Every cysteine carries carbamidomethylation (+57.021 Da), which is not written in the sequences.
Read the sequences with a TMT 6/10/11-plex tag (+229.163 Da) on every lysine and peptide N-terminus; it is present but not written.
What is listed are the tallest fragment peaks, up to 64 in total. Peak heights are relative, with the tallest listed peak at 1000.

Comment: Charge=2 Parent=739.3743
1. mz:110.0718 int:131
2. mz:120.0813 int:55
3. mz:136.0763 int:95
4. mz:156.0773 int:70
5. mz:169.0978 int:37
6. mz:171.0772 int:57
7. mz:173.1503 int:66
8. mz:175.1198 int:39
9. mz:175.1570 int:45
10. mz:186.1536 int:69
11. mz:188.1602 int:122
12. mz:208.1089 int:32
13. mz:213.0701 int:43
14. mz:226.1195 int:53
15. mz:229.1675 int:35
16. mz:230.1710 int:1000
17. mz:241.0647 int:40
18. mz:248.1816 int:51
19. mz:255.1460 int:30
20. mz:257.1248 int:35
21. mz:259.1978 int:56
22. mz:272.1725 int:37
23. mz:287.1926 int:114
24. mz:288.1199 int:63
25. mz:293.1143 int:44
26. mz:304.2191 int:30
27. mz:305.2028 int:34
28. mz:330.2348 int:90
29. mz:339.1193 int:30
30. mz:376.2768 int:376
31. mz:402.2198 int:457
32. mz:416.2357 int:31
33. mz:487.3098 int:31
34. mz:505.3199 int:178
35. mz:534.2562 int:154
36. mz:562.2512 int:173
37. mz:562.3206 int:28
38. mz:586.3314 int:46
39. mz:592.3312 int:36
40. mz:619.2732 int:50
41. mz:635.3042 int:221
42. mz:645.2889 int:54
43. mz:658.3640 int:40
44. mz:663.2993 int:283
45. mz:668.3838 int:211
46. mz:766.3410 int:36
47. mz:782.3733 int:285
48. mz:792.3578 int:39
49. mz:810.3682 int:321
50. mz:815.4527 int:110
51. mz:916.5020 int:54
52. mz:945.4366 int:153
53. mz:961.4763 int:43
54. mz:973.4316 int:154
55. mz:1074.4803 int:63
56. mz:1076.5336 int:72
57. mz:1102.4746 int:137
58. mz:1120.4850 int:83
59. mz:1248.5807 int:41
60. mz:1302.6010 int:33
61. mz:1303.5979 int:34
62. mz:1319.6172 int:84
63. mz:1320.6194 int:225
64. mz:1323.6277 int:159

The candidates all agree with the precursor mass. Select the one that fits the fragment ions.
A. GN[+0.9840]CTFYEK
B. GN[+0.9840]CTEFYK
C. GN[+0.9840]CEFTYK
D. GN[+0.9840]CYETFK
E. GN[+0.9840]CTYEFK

A fits best.

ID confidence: 0.99
Explained peaks: 120.0813 is imm F, 136.0763 is imm Y, 230.1710 is intact tag, 259.1978 is a1, 287.1926 is b1, 293.1143 is YE internal, 376.2768 is y1, 402.2198 is b2, 487.3098 is y2-H2O, 505.3199 is y2, 534.2562 is a3, 562.2512 is b3, 635.3042 is a4, 645.2889 is b4-H2O, 663.2993 is b4, 668.3838 is y3, 782.3733 is a5, 792.3578 is b5-H2O, 810.3682 is b5, 815.4527 is y4, 916.5020 is y5, 945.4366 is a6, 973.4316 is b6, 1074.4803 is a7, 1076.5336 is y6, 1102.4746 is b7